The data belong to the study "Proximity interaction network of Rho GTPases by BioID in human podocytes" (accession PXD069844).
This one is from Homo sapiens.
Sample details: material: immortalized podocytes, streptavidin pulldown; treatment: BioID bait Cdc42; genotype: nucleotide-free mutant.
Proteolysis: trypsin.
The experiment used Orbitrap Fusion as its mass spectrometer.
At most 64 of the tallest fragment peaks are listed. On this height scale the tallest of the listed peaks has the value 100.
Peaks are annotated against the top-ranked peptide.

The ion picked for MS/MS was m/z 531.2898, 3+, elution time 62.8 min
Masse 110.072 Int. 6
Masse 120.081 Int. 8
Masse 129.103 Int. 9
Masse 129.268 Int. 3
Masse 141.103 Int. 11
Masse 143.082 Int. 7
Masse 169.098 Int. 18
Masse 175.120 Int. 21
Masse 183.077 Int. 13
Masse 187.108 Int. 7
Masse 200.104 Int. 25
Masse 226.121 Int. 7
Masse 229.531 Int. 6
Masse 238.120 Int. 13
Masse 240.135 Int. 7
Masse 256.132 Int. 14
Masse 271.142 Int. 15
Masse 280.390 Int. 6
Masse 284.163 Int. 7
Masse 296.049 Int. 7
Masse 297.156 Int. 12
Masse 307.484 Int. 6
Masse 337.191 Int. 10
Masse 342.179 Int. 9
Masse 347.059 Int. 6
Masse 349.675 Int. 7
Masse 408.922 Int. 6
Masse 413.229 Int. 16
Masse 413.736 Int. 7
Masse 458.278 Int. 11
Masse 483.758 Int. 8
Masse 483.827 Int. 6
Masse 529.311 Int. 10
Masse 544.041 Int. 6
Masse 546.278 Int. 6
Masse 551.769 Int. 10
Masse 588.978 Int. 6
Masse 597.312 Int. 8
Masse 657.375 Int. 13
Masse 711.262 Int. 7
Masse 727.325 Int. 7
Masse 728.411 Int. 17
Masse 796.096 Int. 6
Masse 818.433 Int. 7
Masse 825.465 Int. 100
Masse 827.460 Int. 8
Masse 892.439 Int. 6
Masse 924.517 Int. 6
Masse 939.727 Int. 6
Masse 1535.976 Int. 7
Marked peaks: 141.103 is internal AP-CO, 143.082 is internal AA, 169.098 is internal AP, 175.120 is y1, 183.077 is b2-NH3, 187.108 is internal SV, 200.104 is b2, 238.120 is internal PAS-H2O, 240.135 is internal AAP, 256.132 is internal PAS, 271.142 is b3, 284.163 is internal PK(cm), 297.156 is internal PAQ, 342.179 is b4, 413.229 is y7²⁺, 458.278 is y3, 529.311 is y4, 657.375 is y5, 728.411 is y6, 825.465 is y7
Top candidate: AQAAAPASVPAQAPK(cm)R (likely)
Neutral mass: 1590.848 Da